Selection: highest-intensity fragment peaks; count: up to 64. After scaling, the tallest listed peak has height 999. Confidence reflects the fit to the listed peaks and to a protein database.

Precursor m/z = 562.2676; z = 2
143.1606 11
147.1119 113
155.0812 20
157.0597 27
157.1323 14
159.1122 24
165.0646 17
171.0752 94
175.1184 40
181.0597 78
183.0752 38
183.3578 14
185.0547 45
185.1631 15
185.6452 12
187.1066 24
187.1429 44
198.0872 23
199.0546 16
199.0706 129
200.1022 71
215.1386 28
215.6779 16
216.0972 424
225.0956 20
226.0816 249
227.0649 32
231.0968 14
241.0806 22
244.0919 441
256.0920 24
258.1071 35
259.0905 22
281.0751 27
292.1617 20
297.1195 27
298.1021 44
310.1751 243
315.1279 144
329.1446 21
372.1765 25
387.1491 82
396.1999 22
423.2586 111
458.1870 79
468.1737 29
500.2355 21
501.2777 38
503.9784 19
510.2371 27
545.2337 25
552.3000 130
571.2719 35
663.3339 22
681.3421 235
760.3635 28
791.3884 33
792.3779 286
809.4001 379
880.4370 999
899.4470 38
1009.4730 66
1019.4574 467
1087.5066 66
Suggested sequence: NEAQEEIYK (0.99)
Chemical formula: C48H74N12O19; Precursor mass error: +1.2 ppm; Cleavages seen: 8 of 8; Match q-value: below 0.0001; Measured neutral mass: 1122.521 Da; Residues the ladder does not order: none
Peaks accounted for:
y1: 147.1119
internal AQ: 200.1022
a2: 216.0972
b2-H2O: 226.0816
b2-NH3: 227.0649
internal EE-CO: 231.0968
internal EE-H2O: 241.0806
b2: 244.0919
internal QE: 258.1071
internal EE: 259.0905
y2-H2O: 292.1617
b3-H2O: 297.1195
b3-NH3: 298.1021
y2: 310.1751
b3: 315.1279
internal EAQ: 329.1446
internal EEI: 372.1765
internal QEE: 387.1491
y6-H2O++: 396.1999
y3: 423.2586
internal EAQE: 458.1870
internal QEEI: 500.2355
y4: 552.3000
y5-H2O: 663.3339
y5: 681.3421
y6-H2O: 791.3884
y6-NH3: 792.3779
y6: 809.4001
y7: 880.4370
y8: 1009.4730

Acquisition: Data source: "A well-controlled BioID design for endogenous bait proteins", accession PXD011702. The sample was sourced from Homo sapiens. The sample: strain: HCT116; material: cells; treatment: doxorubicin and biotin; dose: doxorubicin 1 µM; biotin 50 µM; time: 24 h; medium: McCoy's 5A with dialyzed FBS; extract: streptavidin enrichment of biotinylated proteins. Digestion was done with trypsin. MS/MS acquired on Q Exactive. Fragments with a clear isotope pattern were recalculated as singly charged ions.